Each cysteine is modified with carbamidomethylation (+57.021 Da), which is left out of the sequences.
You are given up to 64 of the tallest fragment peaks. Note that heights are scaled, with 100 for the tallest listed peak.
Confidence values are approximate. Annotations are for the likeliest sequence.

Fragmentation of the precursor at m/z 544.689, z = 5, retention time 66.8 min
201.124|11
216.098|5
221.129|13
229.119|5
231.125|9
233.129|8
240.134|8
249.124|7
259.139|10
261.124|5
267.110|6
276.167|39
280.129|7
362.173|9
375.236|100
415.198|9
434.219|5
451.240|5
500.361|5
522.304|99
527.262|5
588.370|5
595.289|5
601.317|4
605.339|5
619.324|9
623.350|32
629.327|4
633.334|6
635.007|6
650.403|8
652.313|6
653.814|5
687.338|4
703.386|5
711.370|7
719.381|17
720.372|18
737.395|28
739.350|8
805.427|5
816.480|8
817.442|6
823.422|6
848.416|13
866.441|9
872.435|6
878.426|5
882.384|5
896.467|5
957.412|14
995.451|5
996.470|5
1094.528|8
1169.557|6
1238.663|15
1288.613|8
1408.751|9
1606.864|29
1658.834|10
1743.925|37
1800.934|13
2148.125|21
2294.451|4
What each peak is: 233.13 = a2, 261.12 = b2, 362.17 = b3, 588.37 = y5, 687.34 = b6, 703.39 = y12^2, 711.37 = b18^3, 816.48 = y7, 823.42 = y14-18^2, 896.47 = y15^2, 2148.13 = y18
Call: PYTPIDIQKEEADFQKEVAEIKK
Confidence in the match: 0.90
Molecular formula: C123H195N29O40
Monoisotopic mass: 2718.4116 Da
Share of listed intensity explained: 10%
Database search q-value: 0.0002
Order taken from the database: P1-Y2, P4-I5, I7-Q8, K9-E11, A12-K16, E17-V18, A19-K23

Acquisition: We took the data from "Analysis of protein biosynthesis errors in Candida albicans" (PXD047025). The analysed material came from Candida albicans. Experimental condition: strain: T0; genotype: wild type; material: cells; medium: YPD; time: exponential phase (OD 1.0-1.5). Protease for the digest: trypsin. Which instrument? Q Exactive.